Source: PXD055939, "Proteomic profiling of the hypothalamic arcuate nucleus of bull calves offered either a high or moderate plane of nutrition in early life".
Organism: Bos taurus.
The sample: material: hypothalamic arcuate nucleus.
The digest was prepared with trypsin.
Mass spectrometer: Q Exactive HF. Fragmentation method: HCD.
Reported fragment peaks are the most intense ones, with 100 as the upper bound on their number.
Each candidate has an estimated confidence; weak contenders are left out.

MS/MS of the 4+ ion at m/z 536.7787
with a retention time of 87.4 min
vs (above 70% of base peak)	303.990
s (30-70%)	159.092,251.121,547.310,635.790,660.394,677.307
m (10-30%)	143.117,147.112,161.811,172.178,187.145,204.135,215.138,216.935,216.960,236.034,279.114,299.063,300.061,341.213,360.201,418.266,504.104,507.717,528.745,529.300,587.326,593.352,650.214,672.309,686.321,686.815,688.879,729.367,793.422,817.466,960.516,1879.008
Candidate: KVC(+57.02)IN(+0.98)SEHSVDTLLETLGK
Estimated confidence: moderate
Observed mass: 2143.086 Da
Explained peaks:
147.112  y1 +K
204.135  y2 +G
418.266  y4 +TL
547.310  y5 +E
660.394  y6 +L
528.745  b9++
635.790  b11++ +VD
686.321  b12++ +T
529.300  y5-H2O
677.307  b12-H2O++